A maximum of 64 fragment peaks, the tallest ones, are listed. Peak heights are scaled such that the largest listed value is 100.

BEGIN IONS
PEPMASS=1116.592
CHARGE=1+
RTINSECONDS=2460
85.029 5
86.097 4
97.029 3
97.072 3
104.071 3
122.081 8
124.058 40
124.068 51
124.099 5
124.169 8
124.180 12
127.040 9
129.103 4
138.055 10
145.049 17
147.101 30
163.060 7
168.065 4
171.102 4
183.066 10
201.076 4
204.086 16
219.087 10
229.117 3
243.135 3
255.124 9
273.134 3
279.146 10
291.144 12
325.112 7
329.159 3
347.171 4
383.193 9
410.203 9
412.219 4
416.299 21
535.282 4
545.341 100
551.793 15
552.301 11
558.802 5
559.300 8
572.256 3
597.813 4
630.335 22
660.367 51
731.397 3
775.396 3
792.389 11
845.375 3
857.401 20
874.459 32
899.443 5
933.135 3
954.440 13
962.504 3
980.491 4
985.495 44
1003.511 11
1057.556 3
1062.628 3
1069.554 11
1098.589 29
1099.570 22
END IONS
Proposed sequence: IEVDDERKL, 0.99
PTMs: none
Formula: C47H81N13O18
Calculated mass: 1115.5823 Da
Intensity explained: 43%
Bonds covered: 8 of 8
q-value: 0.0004
Taxon: Homo sapiens
Residues the ladder does not order: none
Assigned peaks: immonium L/I 86.10, EV internal 229.12, b2 243.14, y3 416.30, y4 545.34, b5 572.26, y5 660.37, y6 775.40, b7 857.40, y7 874.46, b8 985.50, y8 1003.51, prec-H2O 1098.59, prec-NH3 1099.57

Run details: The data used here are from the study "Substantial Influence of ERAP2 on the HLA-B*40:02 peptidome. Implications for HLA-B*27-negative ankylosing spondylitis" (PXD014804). The sample was obtained from Homo sapiens. Conditions of this sample: strain: HMy2.C1R transfected with HLA-B*40:02; material: B lymphoblastoid cells; extract: HLA class I-bound peptides (W6/32 immunoaffinity, acid elution). Measurement was carried out with no protease digestion. Acquisition: HCD on Q Exactive.